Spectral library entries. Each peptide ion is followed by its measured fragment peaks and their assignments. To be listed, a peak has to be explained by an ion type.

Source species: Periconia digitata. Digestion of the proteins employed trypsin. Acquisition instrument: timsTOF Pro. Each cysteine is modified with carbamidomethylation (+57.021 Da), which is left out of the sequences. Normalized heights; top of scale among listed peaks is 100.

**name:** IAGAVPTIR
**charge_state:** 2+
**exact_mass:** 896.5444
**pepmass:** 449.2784
m/z (Th)     abundance    annotation
======================================
313.185      3            b4
468.287      4            y4-H2O
469.272      10           y4-NH3
486.299      45           y4
585.368      12           y5
656.404      13           y6
695.418      2            y7-H2O
713.426      100          y7
784.461      100          y8
Confidence: very strong, 99%

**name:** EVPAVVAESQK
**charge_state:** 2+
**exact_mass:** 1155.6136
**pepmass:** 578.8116
m/z (Th)     abundance    annotation
======================================
268.162      2            internal VPA
362.199      2            y3
367.231      2            internal VPAV
379.193      2            b4-H2O
438.268      2            internal PAVVA
478.260      1            b5-H2O
491.242      3            y4
496.271      1            b5
562.277      13           y5
567.311      3            internal PAVVAE
661.347      25           y6
760.415      25           y7
831.452      20           y8
928.504      100          y9
Confidence: very strong, 99%

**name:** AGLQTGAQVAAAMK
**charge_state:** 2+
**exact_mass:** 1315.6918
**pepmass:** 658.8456
m/z (Th)     abundance    annotation
======================================
370.204      8            b4
491.261      12           y5
538.270      11           y11++
586.314      17           y12-NH3++
590.323      10           y6
594.820      15           y12++
718.379      35           y7
846.442      91           y9
947.485      100          y10
1021.545     10           b12-H2O
1057.534     9            y11-H2O
1058.530     70           y11-NH3
1075.552     31           y11
Confidence: very strong, 99%

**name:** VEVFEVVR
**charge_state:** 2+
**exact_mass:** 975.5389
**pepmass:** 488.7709
m/z (Th)     abundance    annotation
======================================
325.183      2            y5++
356.221      2            y3-NH3
502.291      22           y4
649.360      63           y5
748.427      100          y6
859.466      10           y7-H2O
877.471      40           y7
Confidence: very strong, 98%